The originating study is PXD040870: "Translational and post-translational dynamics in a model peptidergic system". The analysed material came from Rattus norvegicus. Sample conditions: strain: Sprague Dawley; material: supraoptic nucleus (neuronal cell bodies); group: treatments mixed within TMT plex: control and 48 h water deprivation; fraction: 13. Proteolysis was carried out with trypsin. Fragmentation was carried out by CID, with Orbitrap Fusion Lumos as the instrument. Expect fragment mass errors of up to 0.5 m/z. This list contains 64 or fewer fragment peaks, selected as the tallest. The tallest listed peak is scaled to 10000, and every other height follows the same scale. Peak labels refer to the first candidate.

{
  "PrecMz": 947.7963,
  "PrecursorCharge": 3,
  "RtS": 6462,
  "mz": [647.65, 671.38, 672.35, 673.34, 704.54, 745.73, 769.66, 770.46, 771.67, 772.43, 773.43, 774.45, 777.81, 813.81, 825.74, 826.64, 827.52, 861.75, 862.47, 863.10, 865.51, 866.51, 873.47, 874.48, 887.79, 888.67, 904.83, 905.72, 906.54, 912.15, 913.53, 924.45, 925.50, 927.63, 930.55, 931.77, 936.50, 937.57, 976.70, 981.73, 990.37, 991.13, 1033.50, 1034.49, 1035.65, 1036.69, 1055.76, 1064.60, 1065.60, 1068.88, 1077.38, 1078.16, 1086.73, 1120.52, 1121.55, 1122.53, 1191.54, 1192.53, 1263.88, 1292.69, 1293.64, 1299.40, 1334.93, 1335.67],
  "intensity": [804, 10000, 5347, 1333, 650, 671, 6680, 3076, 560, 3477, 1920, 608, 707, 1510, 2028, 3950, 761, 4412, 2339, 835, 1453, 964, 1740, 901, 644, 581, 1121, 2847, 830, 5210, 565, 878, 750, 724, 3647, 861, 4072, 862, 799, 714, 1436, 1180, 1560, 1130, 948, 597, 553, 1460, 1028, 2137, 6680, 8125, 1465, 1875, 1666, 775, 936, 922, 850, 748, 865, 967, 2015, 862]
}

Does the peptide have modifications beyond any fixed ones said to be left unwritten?
Yes, the peptide is modified: a TMTpro tag on the N-terminus, carbamidomethylation on C3 and carbamidomethylation on C16.

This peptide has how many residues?
The peptide has 24 residues.

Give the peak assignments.
671.38 y6 | 772.43 y7 | 873.47 y8 | 1033.50 y9 | 1120.52 y10 | 1191.54 y11 | 865.51 b5 | 936.50 b6 | 1064.60 b8 | 1292.69 b10 | 769.66 b12++ | 861.75 b14++ | 672.35 y6 iso1 | 773.43 y7 iso1 | 866.51 b5 iso1 | 874.48 y8 iso1 | 937.57 b6 iso1 | 1034.49 y9 iso1 | 1065.60 b8 iso1 | 1121.55 y10 iso1

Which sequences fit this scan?
1. [TMTpro]-PGC[Carbamidomethyl]FVAGADINMLASC[Carbamidomethyl]TTPQEAAR, 99%

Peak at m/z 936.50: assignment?
Peak at m/z 936.50, assigned b6: the first 6 residues (PGCFVA), charge 1+.